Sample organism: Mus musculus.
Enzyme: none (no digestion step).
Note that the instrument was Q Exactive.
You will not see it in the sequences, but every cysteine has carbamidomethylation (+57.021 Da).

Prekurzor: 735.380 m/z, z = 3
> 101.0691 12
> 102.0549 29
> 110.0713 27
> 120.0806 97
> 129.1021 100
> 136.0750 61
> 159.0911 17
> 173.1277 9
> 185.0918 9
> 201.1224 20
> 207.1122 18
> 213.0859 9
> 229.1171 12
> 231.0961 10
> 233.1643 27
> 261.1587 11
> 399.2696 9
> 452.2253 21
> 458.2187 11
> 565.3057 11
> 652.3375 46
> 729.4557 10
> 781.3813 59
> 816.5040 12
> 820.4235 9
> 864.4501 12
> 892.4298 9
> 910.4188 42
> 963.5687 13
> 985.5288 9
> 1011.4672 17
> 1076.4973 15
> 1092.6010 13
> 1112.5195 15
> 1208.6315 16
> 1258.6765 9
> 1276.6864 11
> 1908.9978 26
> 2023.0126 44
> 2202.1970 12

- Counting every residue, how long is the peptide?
  It contains 19 residues.

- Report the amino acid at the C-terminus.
  Y, tyrosine.

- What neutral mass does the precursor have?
  From (m/z − 1.00728) × 3 we get 2203.118 Da.

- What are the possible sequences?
  1. KLFIGGLSFETTEESLRNY [99%]

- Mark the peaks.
  immonium E = 102.0549; immonium F = 120.0806; immonium Y = 136.0750; internal LS-28 = 173.1277; internal LS = 201.1224; internal ET-18 = 213.0859; internal ET = 231.0961; internal LF-28 = 233.1643; internal LF = 261.1587; y(3) = 452.2253; y(4) = 565.3057; y(5) = 652.3375; b(7) = 729.4557; y(6) = 781.3813; b(8) = 816.5040; b(15)(2+) = 820.4235; y(7) = 910.4188; b(9) = 963.5687; y(8) = 1011.4672; b(10) = 1092.6010; y(9) = 1112.5195; b(12)-18 = 1276.6864; b(17) = 1908.9978; b(18) = 2023.0126

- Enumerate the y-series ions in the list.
  y3, y4, y5, y6, y7, y8 and y9.

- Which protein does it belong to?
  Heterogeneous nuclear ribonucleoproteins A2/B1 (Hnrnpa2b1, O88569), residues 22 to 40.